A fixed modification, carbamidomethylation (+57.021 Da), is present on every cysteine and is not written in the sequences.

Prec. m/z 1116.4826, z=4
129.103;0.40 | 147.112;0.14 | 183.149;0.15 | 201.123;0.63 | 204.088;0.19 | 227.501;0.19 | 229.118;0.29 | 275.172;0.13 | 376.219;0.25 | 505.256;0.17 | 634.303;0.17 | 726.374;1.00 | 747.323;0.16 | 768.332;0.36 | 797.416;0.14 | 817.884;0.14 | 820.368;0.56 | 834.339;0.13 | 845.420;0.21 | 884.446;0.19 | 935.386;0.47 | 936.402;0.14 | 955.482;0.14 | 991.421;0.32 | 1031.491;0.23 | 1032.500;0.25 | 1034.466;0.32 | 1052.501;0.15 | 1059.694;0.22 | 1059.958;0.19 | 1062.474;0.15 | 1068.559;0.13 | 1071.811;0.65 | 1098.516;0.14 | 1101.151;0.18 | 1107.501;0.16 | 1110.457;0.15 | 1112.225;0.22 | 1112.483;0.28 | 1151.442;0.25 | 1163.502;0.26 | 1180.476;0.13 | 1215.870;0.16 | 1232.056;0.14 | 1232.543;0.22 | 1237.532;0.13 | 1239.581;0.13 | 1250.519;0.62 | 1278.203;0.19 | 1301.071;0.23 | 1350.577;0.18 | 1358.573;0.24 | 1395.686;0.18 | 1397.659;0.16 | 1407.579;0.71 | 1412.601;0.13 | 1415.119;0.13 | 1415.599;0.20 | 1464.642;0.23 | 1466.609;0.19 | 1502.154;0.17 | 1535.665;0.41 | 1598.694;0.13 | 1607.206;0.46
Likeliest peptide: DISTSKDEDCVPLGGECHEDDINELVKEDEVDGEEETQK
Match probability: 0.99
PTMs: only the fixed ones
Calculated mass: 4461.9072 Da
Error: -1.3 ppm
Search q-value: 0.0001
Neutral mass: 4461.901 Da
Residues the ladder does not order: D1-I2, S3-D9, P12-L13, G14-H18, E19-D21, I22-E24, G33-E34
Fragment assignments:
- 1407.579: y12
- 1071.811: y28+++
- 201.123: a2
- 1250.519: b11
- 820.368: y7
- 935.386: y8
- 1607.206: y28++
- 1535.665: y13
- 129.103: y1-H2O
- 768.332: y13++
- 991.421: b9
- 1034.466: y9
- 229.118: b2
- 1112.483: p-NH3++++ M+1
- 1163.502: y10
- 376.219: y3
- 1151.442: b10
- 1358.573: b24++
- 1464.642: b26++
- 1112.225: p-NH3++++
- 1502.154: y26++
- 505.256: y4
- 634.303: y5
- 1052.501: y18++
- 1062.474: b28+++
- 1232.056: y21++
- 147.112: y1
- 817.884: y14++
- 1415.119: b25++
- 275.172: y2
- 1598.694: y28-NH3++
- 1180.476: b21++

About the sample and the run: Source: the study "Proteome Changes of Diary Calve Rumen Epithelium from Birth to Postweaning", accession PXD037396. Taxonomy: Bos taurus. Sample details: strain: Holstein; material: rumen epithelium. Proteolysis was carried out with trypsin. Peptides were fragmented with HCD and the spectra were recorded on Q Exactive HF.